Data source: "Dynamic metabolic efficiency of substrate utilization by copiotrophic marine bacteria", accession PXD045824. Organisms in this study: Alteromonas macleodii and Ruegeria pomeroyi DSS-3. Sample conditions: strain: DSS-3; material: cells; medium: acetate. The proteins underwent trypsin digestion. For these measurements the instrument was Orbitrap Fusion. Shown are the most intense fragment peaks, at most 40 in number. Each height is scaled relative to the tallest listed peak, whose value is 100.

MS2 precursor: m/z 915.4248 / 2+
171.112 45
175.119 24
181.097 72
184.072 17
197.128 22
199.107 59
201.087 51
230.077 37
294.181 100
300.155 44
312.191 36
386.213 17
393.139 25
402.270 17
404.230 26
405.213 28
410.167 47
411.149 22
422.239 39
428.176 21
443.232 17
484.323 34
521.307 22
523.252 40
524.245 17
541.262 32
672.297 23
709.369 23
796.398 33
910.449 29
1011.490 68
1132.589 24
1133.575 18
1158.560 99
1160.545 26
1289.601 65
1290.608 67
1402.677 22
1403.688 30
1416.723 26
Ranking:
1. NDPTLMFTNSGMVQFK, probability 90%
Theoretical neutral mass: 1828.8488 Da | Bonds covered: 11 of 15 | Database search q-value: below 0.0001 | Protein's organism: Ruegeria pomeroyi | Order not fixed by the main ion series: N1-D2, P3-T4, G11-M12, F15-K16
Ion assignments: 294.181 -> y2+; 1158.560 -> y10+; 181.097 -> internal PT-H2O; 1011.490 -> y9+; 1290.608 -> y11+ iso1; 1289.601 -> y11+; 199.107 -> internal PT; 410.167 -> b4-H2O+; 171.112 -> internal PT-CO; 523.252 -> b5-H2O+; 422.239 -> y3+; 230.077 -> b2+; 312.191 -> internal PTL; 796.398 -> y7+; 541.262 -> b5+; 1403.688 -> y12+ iso1; 910.449 -> y8+; 405.213 -> y3-NH3+; 404.230 -> y3-H2O+; 709.369 -> y6+; 672.297 -> b6+; 1402.677 -> y12+; 521.307 -> y4+; 411.149 -> b4-NH3+; 428.176 -> b4+; 443.232 -> internal PTLM